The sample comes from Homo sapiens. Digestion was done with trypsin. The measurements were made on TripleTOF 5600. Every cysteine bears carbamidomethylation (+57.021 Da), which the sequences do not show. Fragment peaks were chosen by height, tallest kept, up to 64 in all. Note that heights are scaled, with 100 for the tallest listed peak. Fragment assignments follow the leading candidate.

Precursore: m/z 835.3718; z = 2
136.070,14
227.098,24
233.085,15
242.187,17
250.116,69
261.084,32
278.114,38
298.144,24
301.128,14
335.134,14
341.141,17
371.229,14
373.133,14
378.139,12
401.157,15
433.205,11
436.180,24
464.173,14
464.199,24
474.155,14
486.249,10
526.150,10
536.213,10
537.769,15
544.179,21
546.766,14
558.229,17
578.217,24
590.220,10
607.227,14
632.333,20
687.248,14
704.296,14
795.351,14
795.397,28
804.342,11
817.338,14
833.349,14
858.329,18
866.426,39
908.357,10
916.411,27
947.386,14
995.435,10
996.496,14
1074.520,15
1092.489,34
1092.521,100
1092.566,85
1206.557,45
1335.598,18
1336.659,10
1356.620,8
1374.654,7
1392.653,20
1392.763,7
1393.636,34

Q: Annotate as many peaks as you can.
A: 242.187 -> y2-H2O; 250.116 -> a2; 261.084 -> b2-NH3; 278.114 -> b2; 335.134 -> b3; 371.229 -> y3-H2O; 373.133 -> int NEE; 436.180 -> a4; 464.173 -> b4; 537.769 -> y9-H2O++; 546.766 -> y9++; 578.217 -> b5; 632.333 -> y5; 795.397 -> y6; 858.329 -> b8-NH3; 866.426 -> y7; 1074.520 -> y9-H2O; 1092.521 -> y9; 1206.557 -> y10; 1335.598 -> y11; 1392.653 -> y12

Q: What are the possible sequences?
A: NYGENPEAYNEELK [0.99]